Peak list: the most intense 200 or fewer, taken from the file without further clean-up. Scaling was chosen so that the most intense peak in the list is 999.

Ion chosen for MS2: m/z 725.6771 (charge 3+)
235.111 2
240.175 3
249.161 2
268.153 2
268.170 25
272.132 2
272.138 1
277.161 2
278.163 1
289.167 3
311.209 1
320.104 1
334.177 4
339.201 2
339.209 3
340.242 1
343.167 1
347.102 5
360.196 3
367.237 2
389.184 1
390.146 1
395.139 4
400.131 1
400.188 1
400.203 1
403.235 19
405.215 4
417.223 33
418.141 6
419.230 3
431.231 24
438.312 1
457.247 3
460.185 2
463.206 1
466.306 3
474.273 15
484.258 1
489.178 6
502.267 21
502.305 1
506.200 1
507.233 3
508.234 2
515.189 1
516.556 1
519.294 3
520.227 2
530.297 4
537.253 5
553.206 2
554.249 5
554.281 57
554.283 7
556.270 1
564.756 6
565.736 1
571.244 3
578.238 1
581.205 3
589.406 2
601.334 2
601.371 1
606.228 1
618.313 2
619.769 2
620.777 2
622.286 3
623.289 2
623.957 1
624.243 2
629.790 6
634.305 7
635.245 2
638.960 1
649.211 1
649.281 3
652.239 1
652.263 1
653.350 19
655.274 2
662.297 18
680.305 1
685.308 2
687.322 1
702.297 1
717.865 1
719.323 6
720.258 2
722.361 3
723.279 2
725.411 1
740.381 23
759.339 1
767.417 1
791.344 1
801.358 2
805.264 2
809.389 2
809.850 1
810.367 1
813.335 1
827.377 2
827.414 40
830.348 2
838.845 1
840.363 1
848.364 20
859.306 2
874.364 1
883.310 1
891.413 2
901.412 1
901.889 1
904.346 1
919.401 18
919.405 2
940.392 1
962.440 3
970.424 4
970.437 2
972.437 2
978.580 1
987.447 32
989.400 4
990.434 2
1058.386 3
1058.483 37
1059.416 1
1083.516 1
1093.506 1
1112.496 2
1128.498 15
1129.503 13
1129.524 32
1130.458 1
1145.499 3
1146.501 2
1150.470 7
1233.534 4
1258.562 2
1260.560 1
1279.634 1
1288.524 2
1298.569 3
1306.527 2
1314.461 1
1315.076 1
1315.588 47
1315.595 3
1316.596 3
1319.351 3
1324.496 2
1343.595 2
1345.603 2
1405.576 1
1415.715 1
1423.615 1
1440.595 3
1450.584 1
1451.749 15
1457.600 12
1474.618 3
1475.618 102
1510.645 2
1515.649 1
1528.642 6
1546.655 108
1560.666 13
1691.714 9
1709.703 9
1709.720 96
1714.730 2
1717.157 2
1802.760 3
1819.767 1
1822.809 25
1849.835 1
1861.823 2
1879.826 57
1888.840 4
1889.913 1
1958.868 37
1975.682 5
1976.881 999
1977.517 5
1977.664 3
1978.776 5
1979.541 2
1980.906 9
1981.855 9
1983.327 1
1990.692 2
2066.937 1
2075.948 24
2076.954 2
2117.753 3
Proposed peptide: VVPGLYAC[Carbamidomethyl]GEAAC[Carbamidomethyl]SSVHGANR (very strong, 99%)
Formula: C90H143N29O30S2
Monoisotopic mass: 2173.9997 Da
Precursor mass error: +4.5 ppm
Residues whose order the peaks leave open: A19-R21
Peak annotations: 360.196 y3 | 417.223 y4 | 554.281 y5 | 653.350 y6 | 740.381 y7 | 827.414 y8 | 987.447 y9 | 1058.483 y10 | 1129.524 y11 | 1258.562 y12 | 629.790 y12++ | 1315.588 y13 | 1475.618 y14 | 1546.655 y15 | 1709.720 y16 | 1822.809 y17 | 1879.826 y18 | 1976.881 y19 | 2075.948 y20 | 466.306 b5 | 272.138 y2-NH3 | 537.253 y5-NH3 | 970.424 y9-NH3 | 1112.496 y11-NH3 | 1298.569 y13-NH3 | 1457.600 y14-H2O | 1528.642 y15-H2O | 1691.714 y16-H2O | 1861.823 y18-H2O | 1958.868 y19-H2O | 438.312 a5 | 334.177 internal GLY | 347.102 internal C[Carbamidomethyl]GE | 367.237 internal VPGL | 390.146 internal AAC[Carbamidomethyl]S | 395.139 internal YAC[Carbamidomethyl] | 405.215 internal GLYA | 418.141 internal AC[Carbamidomethyl]GE | 431.231 internal PGLY | 502.267 internal PGLYA | 662.297 internal PGLYAC[Carbamidomethyl] | 1316.596 y13 M+1 | 2076.954 y20 M+1

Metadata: The enzyme used for digestion was trypsin. The peptides were measured on timsTOF Pro.